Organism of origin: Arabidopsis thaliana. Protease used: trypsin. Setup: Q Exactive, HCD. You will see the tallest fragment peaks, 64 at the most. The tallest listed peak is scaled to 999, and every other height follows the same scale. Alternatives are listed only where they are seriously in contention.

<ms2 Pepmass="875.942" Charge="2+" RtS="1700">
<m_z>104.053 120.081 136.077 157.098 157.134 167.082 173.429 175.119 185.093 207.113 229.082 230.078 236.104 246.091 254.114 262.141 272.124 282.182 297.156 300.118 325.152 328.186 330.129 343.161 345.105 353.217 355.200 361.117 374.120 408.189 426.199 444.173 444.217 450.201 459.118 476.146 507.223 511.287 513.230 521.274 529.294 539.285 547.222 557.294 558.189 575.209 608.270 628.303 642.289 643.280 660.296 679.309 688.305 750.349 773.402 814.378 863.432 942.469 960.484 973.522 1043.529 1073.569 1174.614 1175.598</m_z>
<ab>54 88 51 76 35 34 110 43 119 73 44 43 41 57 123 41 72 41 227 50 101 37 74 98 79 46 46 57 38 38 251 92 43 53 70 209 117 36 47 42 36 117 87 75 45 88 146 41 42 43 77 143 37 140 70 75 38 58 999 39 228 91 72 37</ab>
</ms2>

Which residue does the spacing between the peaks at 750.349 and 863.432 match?
Difference 113.083, in line with leucine or isoleucine (L/I) (residue mass 113.084).

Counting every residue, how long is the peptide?
The peptide has 18 residues.

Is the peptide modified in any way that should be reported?
No reportable modification.

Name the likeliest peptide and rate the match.
1. FSPSSATIPLAATGGMDK [99%]

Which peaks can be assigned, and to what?
960.484 → y10
608.270 → y6
679.309 → y7
750.349 → y8
254.114 → internal-SPS-H2O
507.223 → y5
343.161 → internal-PSSA
1073.569 → y11
120.081 → imm F
660.296 → b7-H2O
557.294 → internal-PSSATI
207.113 → a2
1174.614 → y12
272.124 → internal-SPS
942.469 → y10-H2O
246.091 → internal-GGM
361.117 → internal-GGMD
104.053 → imm M
450.201 → y4
353.217 → internal-PLAA
262.141 → y2
282.182 → internal-PLA
863.432 → y9
511.287 → internal-PLAATG